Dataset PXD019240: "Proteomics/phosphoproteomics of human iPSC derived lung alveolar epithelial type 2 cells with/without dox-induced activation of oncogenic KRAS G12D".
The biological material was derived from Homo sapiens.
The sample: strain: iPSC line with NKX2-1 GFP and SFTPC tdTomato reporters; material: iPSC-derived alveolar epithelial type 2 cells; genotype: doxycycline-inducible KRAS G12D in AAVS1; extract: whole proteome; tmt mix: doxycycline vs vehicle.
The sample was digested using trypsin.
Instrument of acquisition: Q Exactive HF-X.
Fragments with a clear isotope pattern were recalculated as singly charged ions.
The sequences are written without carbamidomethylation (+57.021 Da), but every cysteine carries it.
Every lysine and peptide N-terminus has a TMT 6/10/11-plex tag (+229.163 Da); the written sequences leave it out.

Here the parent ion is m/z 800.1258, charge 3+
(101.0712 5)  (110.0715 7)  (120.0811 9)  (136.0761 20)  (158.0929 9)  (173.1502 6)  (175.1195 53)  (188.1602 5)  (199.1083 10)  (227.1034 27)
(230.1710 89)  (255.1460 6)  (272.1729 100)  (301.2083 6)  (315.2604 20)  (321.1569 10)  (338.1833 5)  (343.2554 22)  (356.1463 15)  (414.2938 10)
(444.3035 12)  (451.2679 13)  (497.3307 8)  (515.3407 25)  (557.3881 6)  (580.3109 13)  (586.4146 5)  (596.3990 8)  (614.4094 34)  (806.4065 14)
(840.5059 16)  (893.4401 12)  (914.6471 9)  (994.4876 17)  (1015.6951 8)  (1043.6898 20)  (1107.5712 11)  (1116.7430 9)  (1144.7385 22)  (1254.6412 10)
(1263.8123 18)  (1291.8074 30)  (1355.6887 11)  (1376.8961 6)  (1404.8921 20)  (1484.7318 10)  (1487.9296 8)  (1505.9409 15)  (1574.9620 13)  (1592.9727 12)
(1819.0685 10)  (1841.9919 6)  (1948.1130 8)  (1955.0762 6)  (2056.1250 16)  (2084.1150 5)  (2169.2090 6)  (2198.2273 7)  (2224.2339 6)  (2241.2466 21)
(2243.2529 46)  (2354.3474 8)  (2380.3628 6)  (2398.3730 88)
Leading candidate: ITLKETFLTSPEELYR
Confidence: 0.99
Molecular formula: C105[13C]8H182N22[15N]2O32 | Calculated mass: 2397.3561 Da | Intensity explained: 68% | Bonds covered: 14 of 15 | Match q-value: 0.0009
Marked peaks: 175.1195 -> y1; 338.1833 -> y2; 451.2679 -> y3; 580.3109 -> y4; 806.4065 -> y6; 893.4401 -> y7; 994.4876 -> y8; 1107.5712 -> y9; 1254.6412 -> y10; 1355.6887 -> y11; 1484.7318 -> y12; 1841.9919 -> y13; 1955.0762 -> y14; 2056.1250 -> y15; 343.2554 -> b1; 444.3035 -> b2; 557.3881 -> b3; 914.6471 -> b4; 1043.6898 -> b5; 1144.7385 -> b6; 1291.8074 -> b7; 1404.8921 -> b8; 1505.9409 -> b9; 1592.9727 -> b10; 1819.0685 -> b12; 1948.1130 -> b13; 158.0929 -> y1-NH3; 321.1569 -> y2-NH3; 1487.9296 -> b9-H2O; 1574.9620 -> b10-H2O; 315.2604 -> a1; 1015.6951 -> a5; 1116.7430 -> a6; 1263.8123 -> a7; 1376.8961 -> a8; 2398.3730 -> parent; 199.1083 -> int. PE-CO; 227.1034 -> int. PE; 356.1463 -> int. PEE; 120.0811 -> imm. F; 136.0761 -> imm. Y; 230.1710 -> tag ion